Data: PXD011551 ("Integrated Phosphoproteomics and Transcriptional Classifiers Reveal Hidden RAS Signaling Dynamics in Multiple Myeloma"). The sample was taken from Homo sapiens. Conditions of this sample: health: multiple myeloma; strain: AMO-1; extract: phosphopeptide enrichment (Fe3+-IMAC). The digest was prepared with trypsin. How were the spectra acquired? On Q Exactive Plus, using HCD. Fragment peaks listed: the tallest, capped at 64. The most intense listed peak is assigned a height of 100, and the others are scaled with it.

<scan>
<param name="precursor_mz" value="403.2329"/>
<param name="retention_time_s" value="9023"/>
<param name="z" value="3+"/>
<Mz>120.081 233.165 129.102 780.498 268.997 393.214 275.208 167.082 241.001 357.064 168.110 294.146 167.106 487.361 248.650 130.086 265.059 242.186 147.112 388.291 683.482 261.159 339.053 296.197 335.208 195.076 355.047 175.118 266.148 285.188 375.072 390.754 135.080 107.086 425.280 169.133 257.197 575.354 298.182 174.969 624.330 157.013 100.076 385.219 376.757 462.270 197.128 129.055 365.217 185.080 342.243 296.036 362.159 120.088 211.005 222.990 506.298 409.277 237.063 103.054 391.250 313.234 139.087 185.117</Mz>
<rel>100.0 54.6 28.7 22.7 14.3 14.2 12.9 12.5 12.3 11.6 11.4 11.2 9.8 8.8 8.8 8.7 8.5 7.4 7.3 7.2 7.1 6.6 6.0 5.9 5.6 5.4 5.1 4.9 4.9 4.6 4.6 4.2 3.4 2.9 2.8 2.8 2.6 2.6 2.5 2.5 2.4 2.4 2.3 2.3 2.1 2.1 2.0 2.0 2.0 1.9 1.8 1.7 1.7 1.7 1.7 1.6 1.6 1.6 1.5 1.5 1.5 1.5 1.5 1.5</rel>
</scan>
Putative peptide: FLPS[+79.9663]PVVIKK
Estimated confidence: near certain, 99%
Modifications: phosphorylation on S4
Elemental formula: C56H95N12O15P
Precursor mass error: -0.7 ppm
Taxon: Homo sapiens
Observed mass: 1206.677 Da
Order not shown by the fragments: F1-L2, P3-S4, P5-V6
Annotated peaks: 147.11 = y1; 275.21 = y2; 388.29 = y3; 487.36 = y4; 683.48 = y6; 342.24 = y6^2+; 261.16 = b2; 129.10 = y1-H2O; 130.09 = y1-NH3; 257.20 = y2-H2O; 376.76 = y7-H3PO4^2+; 425.28 = y8-H3PO4^2+; 233.17 = a2; 169.13 = int. PV-CO; 197.13 = int. PV; 237.06 = int. PS[+79.9663]-CO; 242.19 = int. IK; 265.06 = int. PS[+79.9663]; 296.20 = int. PVV; 409.28 = int. PVVI; 120.08 = imm. F